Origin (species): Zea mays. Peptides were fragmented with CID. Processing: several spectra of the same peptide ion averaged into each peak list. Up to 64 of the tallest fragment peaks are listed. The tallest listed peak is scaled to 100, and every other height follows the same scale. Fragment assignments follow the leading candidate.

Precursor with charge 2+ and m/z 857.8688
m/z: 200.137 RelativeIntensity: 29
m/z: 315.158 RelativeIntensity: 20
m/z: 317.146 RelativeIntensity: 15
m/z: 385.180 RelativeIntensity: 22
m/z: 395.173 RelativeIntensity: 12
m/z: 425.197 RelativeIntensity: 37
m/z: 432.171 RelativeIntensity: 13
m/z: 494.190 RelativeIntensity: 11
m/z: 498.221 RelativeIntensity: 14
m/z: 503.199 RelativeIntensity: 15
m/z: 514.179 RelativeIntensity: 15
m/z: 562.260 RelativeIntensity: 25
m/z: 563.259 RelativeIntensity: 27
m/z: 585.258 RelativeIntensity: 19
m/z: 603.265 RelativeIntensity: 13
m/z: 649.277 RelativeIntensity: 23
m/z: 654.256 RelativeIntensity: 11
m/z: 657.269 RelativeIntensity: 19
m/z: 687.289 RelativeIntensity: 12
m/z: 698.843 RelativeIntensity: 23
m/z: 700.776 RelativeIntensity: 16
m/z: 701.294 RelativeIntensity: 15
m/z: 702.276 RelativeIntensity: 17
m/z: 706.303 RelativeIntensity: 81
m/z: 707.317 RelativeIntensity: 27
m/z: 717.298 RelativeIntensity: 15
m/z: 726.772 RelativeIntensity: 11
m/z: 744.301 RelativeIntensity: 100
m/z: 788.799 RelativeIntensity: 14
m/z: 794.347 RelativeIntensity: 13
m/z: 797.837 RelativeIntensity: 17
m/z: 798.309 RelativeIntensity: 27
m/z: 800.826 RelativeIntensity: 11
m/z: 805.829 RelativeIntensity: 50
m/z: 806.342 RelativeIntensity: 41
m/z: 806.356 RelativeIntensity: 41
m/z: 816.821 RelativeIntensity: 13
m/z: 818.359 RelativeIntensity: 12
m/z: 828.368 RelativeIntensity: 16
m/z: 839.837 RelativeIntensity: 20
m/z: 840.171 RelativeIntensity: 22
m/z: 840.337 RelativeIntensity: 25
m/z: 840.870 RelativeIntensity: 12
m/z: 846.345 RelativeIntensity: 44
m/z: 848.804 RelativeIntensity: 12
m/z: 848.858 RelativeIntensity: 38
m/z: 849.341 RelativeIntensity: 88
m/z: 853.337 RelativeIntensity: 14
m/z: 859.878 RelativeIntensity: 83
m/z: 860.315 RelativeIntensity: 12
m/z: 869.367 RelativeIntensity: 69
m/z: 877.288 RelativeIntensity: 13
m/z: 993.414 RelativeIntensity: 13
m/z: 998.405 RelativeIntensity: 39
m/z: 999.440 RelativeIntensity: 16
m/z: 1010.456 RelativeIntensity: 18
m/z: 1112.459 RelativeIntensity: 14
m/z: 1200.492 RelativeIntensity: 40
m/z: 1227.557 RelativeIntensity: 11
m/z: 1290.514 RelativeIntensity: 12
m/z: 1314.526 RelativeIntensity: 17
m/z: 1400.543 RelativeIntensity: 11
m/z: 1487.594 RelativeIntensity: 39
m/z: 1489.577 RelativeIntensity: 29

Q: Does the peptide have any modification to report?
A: No reportable modification.

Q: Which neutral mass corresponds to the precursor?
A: 1713.723 Da, the result of (m/z minus 1.00728) times 2.

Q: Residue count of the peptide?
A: 15 residues in total.

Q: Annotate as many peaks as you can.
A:
425.197: y3
562.260: y4
649.277: y5
706.303: y6
869.367: y7
998.405: y8
1112.459: y9
657.269: y11²⁺
1400.543: y12
700.776: y12²⁺
1487.594: y13
744.301: y13²⁺
800.826: y14²⁺
315.158: b3
603.265: b6
717.298: b7
846.345: b8
1290.514: b12
385.180: b4-NH3
498.221: b5-H2O
585.258: b6-H2O
828.368: b8-H2O
200.137: a2
818.359: a8
848.858: p-H2O²⁺
849.341: p-NH3²⁺
707.317: y6 M+1

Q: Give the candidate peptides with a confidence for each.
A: NISSNSNEYGSHYDK [almost certain, 99%]

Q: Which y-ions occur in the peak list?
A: y3, y4, y5, y6, y7, y8, y9, y11, y12, y13 and y14.

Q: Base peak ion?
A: The annotation at m/z 744.301 is y13²⁺, which stands for the last 13 residues (SSNSNEYGSHYDK), charge 2+.